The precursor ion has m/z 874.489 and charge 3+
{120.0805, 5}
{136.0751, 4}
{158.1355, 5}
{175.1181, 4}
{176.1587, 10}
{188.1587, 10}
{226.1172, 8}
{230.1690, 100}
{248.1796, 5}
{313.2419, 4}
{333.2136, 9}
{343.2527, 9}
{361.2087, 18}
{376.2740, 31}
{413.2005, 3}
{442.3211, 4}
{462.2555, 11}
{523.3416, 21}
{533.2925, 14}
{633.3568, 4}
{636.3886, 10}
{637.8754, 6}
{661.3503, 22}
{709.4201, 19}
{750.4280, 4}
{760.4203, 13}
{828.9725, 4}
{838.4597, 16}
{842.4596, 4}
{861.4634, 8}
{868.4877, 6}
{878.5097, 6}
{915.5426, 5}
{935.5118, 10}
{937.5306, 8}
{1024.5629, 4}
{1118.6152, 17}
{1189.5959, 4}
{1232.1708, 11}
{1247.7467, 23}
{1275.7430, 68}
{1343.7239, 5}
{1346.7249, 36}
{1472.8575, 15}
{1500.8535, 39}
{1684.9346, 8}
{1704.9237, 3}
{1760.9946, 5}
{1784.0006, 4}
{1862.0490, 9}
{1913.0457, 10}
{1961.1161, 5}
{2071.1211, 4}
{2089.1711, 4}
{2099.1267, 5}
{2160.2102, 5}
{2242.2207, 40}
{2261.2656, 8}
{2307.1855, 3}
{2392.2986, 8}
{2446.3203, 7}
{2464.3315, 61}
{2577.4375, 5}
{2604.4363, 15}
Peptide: (+229.16)-MTAQVTGK(+229.16)PQPSVEWFK(+229.16) (0.90)
Mods: a TMT 6/10/11-plex tag on the N-terminus, a TMT 6/10/11-plex tag on K8 and a TMT 6/10/11-plex tag on K17
Theoretical neutral mass: 2620.4656 Da
Explained intensity: 67%
From protein: Ig-like domain-containing protein (NEMVEDRAFT_v1g80763, A7RGM1)
Position in protein: 384-400
Organism: Nematostella vectensis
Measured neutral mass: 2620.445 Da
Order taken from the database: G7-K8, P9-Q10
Peaks accounted for: y1 376.2740, y2 523.3416, y3 709.4201, y4 838.4597, y5 937.5306, y6 1024.5629, y9 1346.7249, y11 1760.9946, y12 1862.0490, y13 1961.1161, y14 2089.1711, y15 2160.2102, y16 2261.2656, b1 361.2087, b2 462.2555, b3 533.2925, b4 661.3503, b5 760.4203, b6 861.4634, b8 1275.7430, b10 1500.8535, b12 1684.9346, b13 1784.0006, b14 1913.0457, b15 2099.1267, a1 333.2136, a4 633.3568, a8 1247.7467, a10 1472.8575, a15 2071.1211, parent-H2O^3+ 868.4877, int. PQ 226.1172, int. PSVE 413.2005, immonium F 120.0805, tag ion 230.1690

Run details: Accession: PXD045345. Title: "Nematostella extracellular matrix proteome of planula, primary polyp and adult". The sample is from Nematostella vectensis. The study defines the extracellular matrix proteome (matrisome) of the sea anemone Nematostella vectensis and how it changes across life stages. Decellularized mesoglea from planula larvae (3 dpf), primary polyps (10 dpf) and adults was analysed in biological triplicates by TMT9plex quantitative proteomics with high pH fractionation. Conditions of this sample: material: decellularized mesoglea (extracellular matrix). Proteins were subjected to digestion with trypsin. The instrument used was Q Exactive.